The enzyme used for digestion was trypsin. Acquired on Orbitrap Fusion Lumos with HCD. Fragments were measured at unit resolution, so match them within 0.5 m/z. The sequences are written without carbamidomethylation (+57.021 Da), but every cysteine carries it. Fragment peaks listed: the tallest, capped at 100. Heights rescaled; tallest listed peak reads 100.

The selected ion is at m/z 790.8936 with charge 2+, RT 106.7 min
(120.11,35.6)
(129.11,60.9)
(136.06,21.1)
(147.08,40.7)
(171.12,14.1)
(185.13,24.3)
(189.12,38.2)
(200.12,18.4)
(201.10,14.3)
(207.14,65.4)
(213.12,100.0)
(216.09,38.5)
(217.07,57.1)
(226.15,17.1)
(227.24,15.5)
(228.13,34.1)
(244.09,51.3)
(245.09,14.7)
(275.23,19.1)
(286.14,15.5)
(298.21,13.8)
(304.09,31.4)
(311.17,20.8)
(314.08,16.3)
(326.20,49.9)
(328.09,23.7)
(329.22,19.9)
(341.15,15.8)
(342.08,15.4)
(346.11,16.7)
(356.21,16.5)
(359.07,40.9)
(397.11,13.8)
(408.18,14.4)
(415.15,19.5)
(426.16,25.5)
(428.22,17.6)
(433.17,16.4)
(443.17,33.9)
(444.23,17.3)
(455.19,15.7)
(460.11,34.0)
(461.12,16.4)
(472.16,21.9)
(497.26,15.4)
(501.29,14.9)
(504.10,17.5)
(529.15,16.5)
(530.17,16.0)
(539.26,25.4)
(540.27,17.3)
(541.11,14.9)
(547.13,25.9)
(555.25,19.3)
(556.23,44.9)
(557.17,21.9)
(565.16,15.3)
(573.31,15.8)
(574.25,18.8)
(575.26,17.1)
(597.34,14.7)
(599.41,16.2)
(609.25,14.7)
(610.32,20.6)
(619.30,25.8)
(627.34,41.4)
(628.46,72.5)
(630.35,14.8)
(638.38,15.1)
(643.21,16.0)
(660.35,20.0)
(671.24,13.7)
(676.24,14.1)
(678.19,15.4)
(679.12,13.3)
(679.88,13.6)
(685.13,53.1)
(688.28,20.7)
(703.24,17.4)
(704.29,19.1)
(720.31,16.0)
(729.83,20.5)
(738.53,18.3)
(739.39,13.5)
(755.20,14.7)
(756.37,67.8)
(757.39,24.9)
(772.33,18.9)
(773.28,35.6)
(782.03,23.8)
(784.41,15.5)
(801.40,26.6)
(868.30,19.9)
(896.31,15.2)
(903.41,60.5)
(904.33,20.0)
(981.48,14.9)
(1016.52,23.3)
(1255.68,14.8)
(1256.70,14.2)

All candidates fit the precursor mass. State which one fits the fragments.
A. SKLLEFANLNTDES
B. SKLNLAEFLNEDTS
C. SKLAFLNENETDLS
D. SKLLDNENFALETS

Candidate B.

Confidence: 0.99
Ions assigned: Imm-F 120.11; y2 207.14; b2 216.09; y3-H2O 304.09; b3-H2O 311.17; b3 329.22; a4 415.15; b4-NH3 426.16; b4 443.17; b5-NH3 539.26; y5-H2O 547.13; b5 556.23; b5 13C 557.17; y5 565.16; a6 599.41; b6-H2O 609.25; b6-NH3 610.32; b6 627.34; y6 678.19; b7 756.37; b7 13C 757.39; precursor-H2O 2+ 782.03; b8 903.41; b8 13C 904.33; b9 1016.52